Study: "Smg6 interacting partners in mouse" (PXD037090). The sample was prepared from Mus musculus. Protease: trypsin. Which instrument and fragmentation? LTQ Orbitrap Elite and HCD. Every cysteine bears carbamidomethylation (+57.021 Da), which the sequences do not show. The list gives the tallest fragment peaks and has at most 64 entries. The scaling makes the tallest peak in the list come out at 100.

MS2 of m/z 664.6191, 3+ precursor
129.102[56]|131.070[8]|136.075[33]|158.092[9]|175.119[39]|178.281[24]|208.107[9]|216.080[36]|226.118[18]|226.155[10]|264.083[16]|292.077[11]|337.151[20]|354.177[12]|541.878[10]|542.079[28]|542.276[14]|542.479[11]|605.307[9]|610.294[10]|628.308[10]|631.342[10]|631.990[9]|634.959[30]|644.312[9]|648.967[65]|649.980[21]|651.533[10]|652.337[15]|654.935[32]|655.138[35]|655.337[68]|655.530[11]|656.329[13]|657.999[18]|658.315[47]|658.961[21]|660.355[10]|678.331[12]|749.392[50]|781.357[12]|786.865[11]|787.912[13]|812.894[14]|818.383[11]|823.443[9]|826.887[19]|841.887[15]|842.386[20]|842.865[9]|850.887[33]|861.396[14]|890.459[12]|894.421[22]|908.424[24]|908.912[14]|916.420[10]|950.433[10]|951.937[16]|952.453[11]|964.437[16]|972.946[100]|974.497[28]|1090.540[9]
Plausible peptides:
  CMEESHQEATEKEVER: 0.90
PTMs: only the fixed ones
Calculated monoisotopic mass: 1990.8361 Da
Error: -0.3 ppm
Matched intensity: 14%
Bond coverage: 6 of 15
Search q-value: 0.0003
From protein: Non-structural maintenance of chromosomes element 4 (Nsmce4a, G3XA30)
Organism: Mus musculus
Measured neutral mass: 1990.835 Da
Residues whose order the peaks leave open: E3-S5, H6-Q7, E8-A9, T10-E15
Labelled peaks:
129.102[56] (none)|131.070[8] (none)|136.075[33] (none)|158.092[9] (y1-NH3)|175.119[39] (y1)|178.281[24] (none)|208.107[9] (none)|216.080[36] (none)|226.118[18] (none)|226.155[10] (none)|264.083[16] (a2)|292.077[11] (b2)|337.151[20] (none)|354.177[12] (none)|541.878[10] (none)|542.079[28] (none)|542.276[14] (none)|542.479[11] (none)|605.307[9] (none)|610.294[10] (none)|628.308[10] (none)|631.342[10] (none)|631.990[9] (none)|634.959[30] (none)|644.312[9] (none)|648.967[65] (none)|649.980[21] (none)|651.533[10] (none)|652.337[15] (none)|654.935[32] (none)|655.138[35] (none)|655.337[68] (none)|655.530[11] (none)|656.329[13] (none)|657.999[18] (none)|658.315[47] (none)|658.961[21] (none)|660.355[10] (none)|678.331[12] (y11^2)|749.392[50] (none)|781.357[12] (none)|786.865[11] (none)|787.912[13] (none)|812.894[14] (none)|818.383[11] (none)|823.443[9] (none)|826.887[19] (none)|841.887[15] (y14-H2O^2)|842.386[20] (y14-NH3^2)|842.865[9] (none)|850.887[33] (y14^2)|861.396[14] (none)|890.459[12] (y7)|894.421[22] (none)|908.424[24] (none)|908.912[14] (none)|916.420[10] (y15^2)|950.433[10] (none)|951.937[16] (none)|952.453[11] (none)|964.437[16] (none)|972.946[100] (none)|974.497[28] (none)|1090.540[9] (y9)